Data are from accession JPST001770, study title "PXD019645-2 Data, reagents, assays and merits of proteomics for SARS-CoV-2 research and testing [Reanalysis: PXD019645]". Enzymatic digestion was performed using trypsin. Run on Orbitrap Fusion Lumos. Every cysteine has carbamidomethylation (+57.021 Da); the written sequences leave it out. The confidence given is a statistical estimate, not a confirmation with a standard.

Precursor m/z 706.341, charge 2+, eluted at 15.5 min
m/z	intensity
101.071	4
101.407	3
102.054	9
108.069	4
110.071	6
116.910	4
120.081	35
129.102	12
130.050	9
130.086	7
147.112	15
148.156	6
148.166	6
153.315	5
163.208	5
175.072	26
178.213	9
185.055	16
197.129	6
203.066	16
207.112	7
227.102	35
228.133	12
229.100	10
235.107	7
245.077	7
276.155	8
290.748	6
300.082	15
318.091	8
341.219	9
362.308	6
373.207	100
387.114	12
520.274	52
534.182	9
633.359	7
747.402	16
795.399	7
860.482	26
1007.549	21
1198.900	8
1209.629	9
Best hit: DSDSFLNIFPEK [0.99]
Elemental formula: C64H94N14O22 | Calculated mass: 1410.6667 Da | Matched intensity: 80% | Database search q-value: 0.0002 | Precursor neutral mass: 1410.667 Da | Order taken from the database: D1-S2
Peak labels:
m/z 147.112: y1 +K
m/z 276.155: y2 +E
m/z 373.207: y3 +P
m/z 520.274: y4 +F
m/z 633.359: y5 +I
m/z 747.402: y6 +N
m/z 860.482: y7 +L
m/z 1007.549: y8 +F
m/z 203.066: b2 +DS
m/z 318.091: b3 +D
m/z 129.102: y1-H2O
m/z 130.086: y1-NH3
m/z 185.055: b2-H2O
m/z 300.082: b3-H2O
m/z 387.114: b4-H2O
m/z 534.182: b5-H2O
m/z 175.072: a2
m/z 207.112: internal-SF-CO
m/z 227.102: internal-PE
m/z 228.133: internal-LN
m/z 235.107: internal-SF
m/z 341.219: internal-LNI
m/z 102.054: immonium E
m/z 120.081: immonium F